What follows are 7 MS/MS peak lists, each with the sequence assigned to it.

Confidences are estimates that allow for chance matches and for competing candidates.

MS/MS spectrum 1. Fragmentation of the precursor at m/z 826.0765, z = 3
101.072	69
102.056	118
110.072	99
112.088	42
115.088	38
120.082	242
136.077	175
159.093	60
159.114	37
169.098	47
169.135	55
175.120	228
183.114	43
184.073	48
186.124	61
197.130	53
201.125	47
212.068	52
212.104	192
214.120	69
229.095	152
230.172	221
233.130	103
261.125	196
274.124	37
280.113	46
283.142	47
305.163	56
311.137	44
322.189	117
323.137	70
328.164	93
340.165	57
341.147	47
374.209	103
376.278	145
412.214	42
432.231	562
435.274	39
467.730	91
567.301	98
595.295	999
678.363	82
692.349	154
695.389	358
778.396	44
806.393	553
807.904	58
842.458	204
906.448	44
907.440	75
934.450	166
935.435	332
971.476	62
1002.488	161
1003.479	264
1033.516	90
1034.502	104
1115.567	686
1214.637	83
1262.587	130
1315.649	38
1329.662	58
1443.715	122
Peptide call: (+229.16)-SDYPNQVNN(+0.98)VLC(+57.02)FPYIFR
Posterior probability: 85%
Not ruled out: (+229.16)-SDYPNQVN(+0.98)NVLC(+57.02)FPYIFR [10%]
The fragments leave the site open.
Mods: a TMT 6/10/11-plex tag on the N-terminus, deamidation on N9 and carbamidomethylation on C12 | Theoretical neutral mass: 2475.2096 Da | Intensity explained: 73%
Peak identities, assuming the first: [(595.295, "b3"), (1115.567, "y8"), (432.231, "b2"), (806.393, "b5"), (695.389, "y5"), (120.082, "immonium F"), (175.120, "y1"), (230.172, "tag ion"), (842.458, "y6"), (261.125, "internal YP"), (212.104, "internal PN"), (136.077, "immonium Y"), (934.450, "b6"), (1002.488, "y7"), (692.349, "b4"), (1262.587, "b9"), (1443.715, "y11"), (322.189, "y2"), (374.209, "internal PYI"), (233.130, "internal YP-CO"), (567.301, "a3"), (1033.516, "b7"), (1214.637, "y9"), (678.363, "y5-NH3"), (214.120, "internal VN"), (101.072, "immonium Q"), (186.124, "internal VN-CO"), (1329.662, "y10"), (340.165, "internal PNQ"), (305.163, "y2-NH3"), (778.396, "a5"), (112.088, "immonium R-NH3"), (435.274, "y3"), (274.124, "internal LC(+57.02)")]

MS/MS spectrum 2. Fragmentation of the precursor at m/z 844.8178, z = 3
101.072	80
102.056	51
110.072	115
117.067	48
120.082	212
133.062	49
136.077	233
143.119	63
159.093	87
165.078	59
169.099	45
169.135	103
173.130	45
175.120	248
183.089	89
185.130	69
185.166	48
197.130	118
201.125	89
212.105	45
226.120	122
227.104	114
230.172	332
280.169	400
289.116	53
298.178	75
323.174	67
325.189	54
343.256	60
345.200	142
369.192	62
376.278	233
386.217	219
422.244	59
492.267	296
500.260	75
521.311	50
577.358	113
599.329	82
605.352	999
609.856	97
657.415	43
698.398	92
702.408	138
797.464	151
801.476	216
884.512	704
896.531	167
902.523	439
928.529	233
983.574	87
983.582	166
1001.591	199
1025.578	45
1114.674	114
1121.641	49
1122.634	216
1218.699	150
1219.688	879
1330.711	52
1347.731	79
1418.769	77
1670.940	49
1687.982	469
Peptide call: (+229.16)-DFIPVTVIAQPPQ(+0.98)VVVVNPNR
Posterior probability: 95%
Not ruled out: -
Mods: a TMT 6/10/11-plex tag on the N-terminus and deamidation on Q13 | Theoretical neutral mass: 2531.4314 Da | Intensity explained: 73%
Peak identities: [(605.352, "b3"), (1219.688, "y11"), (884.512, "b6-H2O"), (902.523, "b6"), (280.169, "internal PVT-H2O"), (230.172, "tag ion"), (492.267, "b2"), (175.120, "y1"), (386.217, "y3"), (801.476, "b5"), (1122.634, "y10"), (120.082, "immonium F"), (1001.591, "b7"), (896.531, "y8"), (797.464, "y7"), (345.200, "b1"), (702.408, "b4"), (226.120, "internal QP"), (197.130, "internal PV"), (227.104, "internal PQ(+0.98)"), (1114.674, "b8"), (577.358, "a3"), (169.135, "internal PV-CO"), (698.398, "y6"), (201.125, "internal VT"), (983.574, "b7-H2O"), (599.329, "y5"), (101.072, "immonium Q"), (500.260, "y4"), (298.178, "internal PVT"), (185.130, "internal IA"), (323.174, "internal QPP"), (369.192, "y3-NH3"), (1330.711, "y12-NH3"), (173.130, "internal VT-CO"), (212.105, "internal NP"), (1025.578, "y9")]

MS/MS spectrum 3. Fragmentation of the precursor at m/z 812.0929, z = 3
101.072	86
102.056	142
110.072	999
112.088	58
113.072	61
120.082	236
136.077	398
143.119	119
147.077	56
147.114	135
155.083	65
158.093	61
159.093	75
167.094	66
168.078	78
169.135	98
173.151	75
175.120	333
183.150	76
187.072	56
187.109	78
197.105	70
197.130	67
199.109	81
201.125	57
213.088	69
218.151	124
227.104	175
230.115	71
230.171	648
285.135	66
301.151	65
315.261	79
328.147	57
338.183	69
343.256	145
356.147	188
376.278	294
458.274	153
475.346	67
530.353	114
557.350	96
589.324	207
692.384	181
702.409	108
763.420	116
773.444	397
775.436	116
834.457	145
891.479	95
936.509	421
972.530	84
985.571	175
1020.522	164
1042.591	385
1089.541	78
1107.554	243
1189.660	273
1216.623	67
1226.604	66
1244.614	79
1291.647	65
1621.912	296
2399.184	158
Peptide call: (+229.16)-LYADAAGESHFGPISVAITER as its M+1 isotope
Posterior probability: 99%
Not ruled out: -
Mods: a TMT 6/10/11-plex tag on the N-terminus | Theoretical neutral mass: 2432.2539 Da | Intensity explained: 56%
Peak identities: [(110.072, "immonium H"), (230.171, "tag ion"), (136.077, "immonium Y"), (1042.591, "y10"), (175.120, "y1"), (1189.660, "y11"), (1107.554, "b9"), (120.082, "immonium F"), (692.384, "b4"), (985.571, "y9"), (1020.522, "b8"), (343.256, "b1"), (834.457, "b6"), (102.056, "immonium E"), (775.436, "y7"), (763.420, "b5"), (891.479, "b7"), (315.261, "a1"), (1244.614, "b10"), (187.109, "internal SV"), (1089.541, "b9-H2O"), (1216.623, "a10"), (285.135, "internal HF"), (1226.604, "b10-H2O"), (155.083, "internal GP"), (158.093, "y1-NH3"), (112.088, "immonium R-NH3"), (201.125, "internal IS"), (187.072, "internal AD")]

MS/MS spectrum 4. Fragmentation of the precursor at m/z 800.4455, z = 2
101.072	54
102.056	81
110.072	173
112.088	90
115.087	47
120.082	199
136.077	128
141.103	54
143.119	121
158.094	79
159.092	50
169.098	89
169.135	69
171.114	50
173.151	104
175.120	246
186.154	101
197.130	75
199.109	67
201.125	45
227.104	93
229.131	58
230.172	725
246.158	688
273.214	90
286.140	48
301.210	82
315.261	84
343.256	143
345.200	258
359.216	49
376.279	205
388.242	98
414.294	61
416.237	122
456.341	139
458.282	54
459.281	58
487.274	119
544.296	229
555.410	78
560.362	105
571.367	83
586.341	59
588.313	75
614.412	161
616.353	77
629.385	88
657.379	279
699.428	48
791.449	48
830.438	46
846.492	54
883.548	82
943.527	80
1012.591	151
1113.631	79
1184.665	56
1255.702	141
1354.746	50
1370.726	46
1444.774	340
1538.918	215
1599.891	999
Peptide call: (+229.16)-DAAGILLEINN(+0.98)AR
Posterior probability: 99%
Not ruled out: -
Mods: a TMT 6/10/11-plex tag on the N-terminus and deamidation on N11 | Theoretical neutral mass: 1598.8831 Da | Intensity explained: 57%
Peak identities: [(1599.891, "p"), (230.172, "tag ion"), (246.158, "y2"), (657.379, "b5"), (345.200, "b1"), (175.120, "y1"), (544.296, "b4"), (1012.591, "b8"), (1255.702, "y12"), (416.237, "b2"), (487.274, "b3"), (388.242, "a2"), (112.088, "immonium R-NH3"), (629.385, "a5"), (883.548, "b7"), (102.056, "immonium E"), (943.527, "y8"), (158.094, "y1-NH3"), (1113.631, "y10"), (588.313, "y5"), (459.281, "a3"), (229.131, "y2-NH3"), (1184.665, "y11"), (1354.746, "b11"), (791.449, "p-H2O 2+"), (830.438, "y7")]

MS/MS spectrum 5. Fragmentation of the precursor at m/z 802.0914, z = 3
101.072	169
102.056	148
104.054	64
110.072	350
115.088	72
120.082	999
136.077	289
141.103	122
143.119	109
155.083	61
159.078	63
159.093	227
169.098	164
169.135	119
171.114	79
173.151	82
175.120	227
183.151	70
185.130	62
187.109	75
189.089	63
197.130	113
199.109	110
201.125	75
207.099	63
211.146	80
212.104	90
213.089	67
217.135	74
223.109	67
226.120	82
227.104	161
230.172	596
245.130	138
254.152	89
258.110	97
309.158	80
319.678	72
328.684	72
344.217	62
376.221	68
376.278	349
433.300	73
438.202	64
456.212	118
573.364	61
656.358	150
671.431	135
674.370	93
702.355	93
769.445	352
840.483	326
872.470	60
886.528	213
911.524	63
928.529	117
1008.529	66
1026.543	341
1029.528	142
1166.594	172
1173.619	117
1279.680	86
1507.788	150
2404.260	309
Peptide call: (+229.16)-NPNTLAADFIIPAGTEPFVST
Posterior probability: 90%
Not ruled out: -
Mods: a TMT 6/10/11-plex tag on the N-terminus | Theoretical neutral mass: 2403.2525 Da | Intensity explained: 38%
Peak identities: [(120.082, "immonium F"), (230.172, "tag ion"), (769.445, "b5"), (1026.543, "b8"), (840.483, "b6"), (656.358, "b4"), (102.056, "y1-H2O"), (456.212, "internal PAGTE"), (1173.619, "b9"), (258.110, "internal AAD"), (226.120, "internal PAG"), (1008.529, "b8-H2O"), (189.089, "y2-H2O"), (911.524, "b7"), (207.099, "y2"), (344.217, "b1")]

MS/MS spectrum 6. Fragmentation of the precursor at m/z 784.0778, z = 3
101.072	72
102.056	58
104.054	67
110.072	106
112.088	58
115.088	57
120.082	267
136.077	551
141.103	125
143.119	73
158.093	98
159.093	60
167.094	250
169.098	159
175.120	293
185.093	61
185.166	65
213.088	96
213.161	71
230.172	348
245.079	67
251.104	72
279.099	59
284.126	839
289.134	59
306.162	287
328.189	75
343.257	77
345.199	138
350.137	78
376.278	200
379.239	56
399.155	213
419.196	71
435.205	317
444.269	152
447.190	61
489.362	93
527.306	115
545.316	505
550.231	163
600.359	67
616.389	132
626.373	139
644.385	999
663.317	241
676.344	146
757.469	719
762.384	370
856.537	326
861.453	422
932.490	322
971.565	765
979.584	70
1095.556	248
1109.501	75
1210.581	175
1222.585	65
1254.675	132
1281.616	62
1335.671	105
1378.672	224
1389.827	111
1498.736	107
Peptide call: (+229.16)-DVTVIVDPADYAVVLDEMR as its M+1 isotope
Posterior probability: 99%
Not ruled out: -
Mods: a TMT 6/10/11-plex tag on the N-terminus | Theoretical neutral mass: 2348.2137 Da | Intensity explained: 83%
Peak identities: [(644.385, "b4"), (284.126, "internal DPA"), (971.565, "b7"), (757.469, "b5"), (136.077, "immonium Y"), (545.316, "b3"), (861.453, "y7"), (762.384, "y6"), (230.172, "tag ion"), (856.537, "b6"), (932.490, "y8"), (435.205, "y3"), (175.120, "y1"), (306.162, "y2"), (1095.556, "y9"), (663.317, "y5"), (1378.672, "y12"), (399.155, "internal DPAD"), (1210.581, "y10"), (550.231, "y4"), (169.098, "internal PA"), (444.269, "b2"), (626.373, "b4-H2O"), (345.199, "b1"), (616.389, "a4"), (1254.675, "b10"), (141.103, "internal PA-CO"), (527.306, "b3-H2O"), (158.093, "y1-NH3"), (213.088, "internal DP"), (350.137, "internal ADY"), (328.189, "internal IVD"), (251.104, "internal DY-CO"), (213.161, "internal VI"), (245.079, "internal DE"), (104.054, "immonium M"), (185.166, "internal VI-CO"), (1281.616, "y11"), (447.190, "internal PADY"), (185.093, "internal DP-CO"), (279.099, "internal DY"), (289.134, "y2-NH3"), (112.088, "immonium R-NH3"), (102.056, "immonium E")]

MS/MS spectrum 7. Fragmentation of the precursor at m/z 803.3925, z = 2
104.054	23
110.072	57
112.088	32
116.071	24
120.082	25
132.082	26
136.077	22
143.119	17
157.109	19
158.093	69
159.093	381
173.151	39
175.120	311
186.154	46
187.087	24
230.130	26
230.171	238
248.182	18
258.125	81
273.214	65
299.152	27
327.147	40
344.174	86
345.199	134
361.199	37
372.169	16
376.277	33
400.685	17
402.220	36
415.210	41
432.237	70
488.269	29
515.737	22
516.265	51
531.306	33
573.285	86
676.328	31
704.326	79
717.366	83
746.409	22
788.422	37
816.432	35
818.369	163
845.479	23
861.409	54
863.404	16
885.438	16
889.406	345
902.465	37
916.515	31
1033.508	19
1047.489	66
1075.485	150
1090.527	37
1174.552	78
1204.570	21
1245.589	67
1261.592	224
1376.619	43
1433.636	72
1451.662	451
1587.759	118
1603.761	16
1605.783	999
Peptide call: (+229.16)-DGNGMNAWVAWR
Posterior probability: 99%
Not ruled out: -
Mods: a TMT 6/10/11-plex tag on the N-terminus | Theoretical neutral mass: 1604.7721 Da | Intensity explained: 75%
Peak identities: [(1605.783, "p"), (159.093, "immonium W"), (889.406, "b7"), (175.120, "y1"), (230.171, "tag ion"), (1261.592, "y11"), (818.369, "b6"), (1075.485, "b8"), (345.199, "b1"), (344.174, "y2-NH3"), (573.285, "b4"), (258.125, "internal AW"), (704.326, "b5"), (1174.552, "b9"), (432.237, "y3"), (158.093, "y1-NH3"), (1245.589, "b10"), (1047.489, "a8"), (861.409, "a7"), (516.265, "b3"), (415.210, "y3-NH3"), (361.199, "y2"), (788.422, "y6"), (1090.527, "y9"), (902.465, "y7"), (402.220, "b2"), (531.306, "y4"), (112.088, "immonium R-NH3"), (676.328, "a5"), (488.269, "a3"), (230.130, "internal AW-CO"), (104.054, "immonium M"), (1204.570, "y10"), (1033.508, "y8"), (157.109, "y1-H2O"), (885.438, "y7-NH3"), (372.169, "internal NAW")]

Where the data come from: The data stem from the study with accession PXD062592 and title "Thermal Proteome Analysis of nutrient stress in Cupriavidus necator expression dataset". The biological source of the sample is Cupriavidus necator H16. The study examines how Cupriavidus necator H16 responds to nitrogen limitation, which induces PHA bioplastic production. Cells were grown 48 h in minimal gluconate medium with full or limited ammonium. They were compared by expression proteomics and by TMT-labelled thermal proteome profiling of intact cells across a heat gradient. Proteins were proteolysed with trypsin. For these measurements the instrument was Q Exactive. Where isotope peaks gave a fragment's charge, it was converted to its singly charged m/z.